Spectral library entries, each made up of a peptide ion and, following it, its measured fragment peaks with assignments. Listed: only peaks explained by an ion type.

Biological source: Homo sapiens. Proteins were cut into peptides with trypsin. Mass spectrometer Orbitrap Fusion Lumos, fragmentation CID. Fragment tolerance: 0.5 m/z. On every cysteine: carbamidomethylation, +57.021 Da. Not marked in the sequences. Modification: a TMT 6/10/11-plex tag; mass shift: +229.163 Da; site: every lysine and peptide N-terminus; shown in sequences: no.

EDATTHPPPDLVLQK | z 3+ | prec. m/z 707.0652
376.3 , 0.04 y1
474.3 , 0.02 b2
504.4 , 0.03 y2
505.3 , 0.01 y2 M+1
521.6 , 0.03 y7++
570.2 , 0.12 y8++
617.6 , 0.06 y3
618.8 , 1.00 y9++
646.4 , 0.06 b4
647.3 , 0.02 b4 M+1
698.6 , 0.07 y4-H2O
747.5 , 0.05 b5
748.5 , 0.02 b5 M+1
752.2 , 0.05 b12++
829.7 , 0.05 y5
830.7 , 0.03 y5 M+1
884.5 , 0.22 b6
1041.8 , 0.02 y7
1138.8 , 0.03 y8
Estimated confidence: 99%

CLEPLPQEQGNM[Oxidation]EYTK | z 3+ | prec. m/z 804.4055
376.3 , 0.12 y1
477.5 , 0.22 y2
503.4 , 0.04 b2
608.5 , 0.08 y8++
632.4 , 0.25 b3
640.5 , 0.19 y3
672.9 , 0.08 y9++
691.5 , 0.07 b10++
769.6 , 0.14 y4
785.5 , 0.79 y11++
822.1 , 0.15 b12++
842.6 , 1.00 b5
843.5 , 0.07 b5 M+1
886.6 , 0.05 b13++
890.6 , 0.14 y13++
916.5 , 0.05 y5
968.0 , 0.07 b14++
1030.6 , 0.04 y6
1067.7 , 0.12 b7
1087.6 , 0.17 y7
1196.7 , 0.10 b8
1215.7 , 0.04 y8
1324.8 , 0.10 b9
1344.7 , 0.02 y9
1381.9 , 0.03 b10
1495.8 , 0.02 b11
Estimated confidence: 99%

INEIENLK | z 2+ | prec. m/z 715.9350
315.3 , 0.16 a1
343.4 , 0.26 b1
376.4 , 0.44 y1
429.4 , 0.04 a2
457.3 , 0.18 b2
458.4 , 0.04 b2 M+1
489.4 , 0.21 y2
558.4 , 0.17 a3
585.5 , 0.04 y3-H2O
586.4 , 0.72 b3
603.5 , 0.51 y3
699.5 , 0.37 b4
700.7 , 0.06 b4 M+1
707.3 , 1.00 parent-H2O++
732.5 , 0.45 y4
800.6 , 0.06 a5
828.6 , 0.48 b5
829.5 , 0.04 b5 M+1
845.6 , 0.61 y5
846.6 , 0.04 y5 M+1
942.6 , 0.38 b6
943.7 , 0.04 b6 M+1
974.7 , 0.19 y6
1027.7 , 0.05 a7
1055.7 , 0.34 b7
1071.7 , 0.10 y7-NH3
1072.8 , 0.04 y7-NH3 M+1
1088.8 , 0.91 y7
1089.7 , 0.06 y7 M+1
Estimated confidence: 99%